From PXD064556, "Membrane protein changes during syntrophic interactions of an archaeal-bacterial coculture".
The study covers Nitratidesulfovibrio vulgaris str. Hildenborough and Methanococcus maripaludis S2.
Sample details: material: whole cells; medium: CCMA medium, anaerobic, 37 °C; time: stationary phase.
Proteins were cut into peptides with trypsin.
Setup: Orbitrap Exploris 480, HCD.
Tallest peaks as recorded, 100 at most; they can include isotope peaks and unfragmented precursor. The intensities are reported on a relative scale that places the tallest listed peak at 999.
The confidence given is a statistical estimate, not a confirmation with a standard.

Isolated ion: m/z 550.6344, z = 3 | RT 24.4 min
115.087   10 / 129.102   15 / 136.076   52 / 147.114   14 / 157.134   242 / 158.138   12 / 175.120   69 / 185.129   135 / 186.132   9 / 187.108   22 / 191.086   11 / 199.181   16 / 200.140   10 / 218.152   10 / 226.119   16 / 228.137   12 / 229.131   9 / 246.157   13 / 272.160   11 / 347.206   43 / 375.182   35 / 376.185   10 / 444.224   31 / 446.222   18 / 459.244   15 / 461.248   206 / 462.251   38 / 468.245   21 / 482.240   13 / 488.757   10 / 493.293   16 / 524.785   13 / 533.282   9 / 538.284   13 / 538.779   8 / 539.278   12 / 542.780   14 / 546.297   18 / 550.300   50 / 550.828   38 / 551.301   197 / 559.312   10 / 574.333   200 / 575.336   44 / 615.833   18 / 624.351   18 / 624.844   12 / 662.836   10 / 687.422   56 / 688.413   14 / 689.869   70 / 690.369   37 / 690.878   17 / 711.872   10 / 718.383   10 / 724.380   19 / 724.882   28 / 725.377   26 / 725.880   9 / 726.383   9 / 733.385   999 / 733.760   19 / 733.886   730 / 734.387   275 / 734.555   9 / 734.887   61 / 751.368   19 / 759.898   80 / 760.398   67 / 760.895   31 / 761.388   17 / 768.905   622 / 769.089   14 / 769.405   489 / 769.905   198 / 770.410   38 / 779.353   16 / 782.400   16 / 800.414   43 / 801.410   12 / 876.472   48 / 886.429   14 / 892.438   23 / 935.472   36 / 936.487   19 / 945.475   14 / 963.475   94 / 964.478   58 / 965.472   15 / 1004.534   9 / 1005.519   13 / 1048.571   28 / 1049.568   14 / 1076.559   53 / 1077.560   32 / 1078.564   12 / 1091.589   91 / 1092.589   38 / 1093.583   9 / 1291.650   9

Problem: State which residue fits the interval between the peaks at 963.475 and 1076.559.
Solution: The spacing comes out at 113.084. That corresponds to leucine or isoleucine (L/I), residue mass 113.084.

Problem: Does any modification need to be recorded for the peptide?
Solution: None.

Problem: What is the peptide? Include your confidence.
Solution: LASMRPGSYLINTAR
Est. probability: 0.99

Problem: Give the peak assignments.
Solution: 136.076 [Imm-Y], 157.134 [a2], 158.138 [a2+i], 175.120 [y1], 185.129 [b2], 186.132 [b2+i], 200.140 [internal IN-CO], 228.137 [internal IN], 229.131 [y2-NH3], 246.157 [y2], 272.160 [b3], 347.206 [y3], 375.182 [internal SMR], 376.185 [internal SMR+i], 444.224 [y4-NH3], 446.222 [internal ASMR], 461.248 [y4], 462.251 [y4+i], 482.240 [b9²⁺], 538.779 [b10²⁺], 546.297 [y10²⁺], 574.333 [y5], 575.336 [y5+i], 615.833 [y11-NH3²⁺], 624.351 [y11²⁺], 687.422 [y6], 689.869 [y12²⁺], 690.369 [y12²⁺+i], 724.380 [y13-H2O²⁺], 724.882 [y13-H2O²⁺+i], 725.377 [y13-H2O²⁺+2i], 725.880 [y13-H2O²⁺+3i], 733.385 [y13²⁺], 733.886 [y13²⁺+i], 734.387 [y13²⁺+2i], 734.887 [y13²⁺+3i], 759.898 [y14-H2O²⁺], 760.398 [y14-H2O²⁺+i], 760.895 [y14-H2O²⁺+2i], 768.905 [y14²⁺], 769.405 [y14²⁺+i], 769.905 [y14²⁺+2i], 770.410 [y14²⁺+3i], 782.400 [b8-H2O], 800.414 [b8], 801.410 [b8+i], 945.475 [b9-H2O], 963.475 [b9], 964.478 [b9+i], 1048.571 [a10], 1049.568 [a10+i], 1076.559 [b10], 1077.560 [b10+i], 1078.564 [b10+2i], 1091.589 [y10], 1092.589 [y10+i], 1093.583 [y10+2i]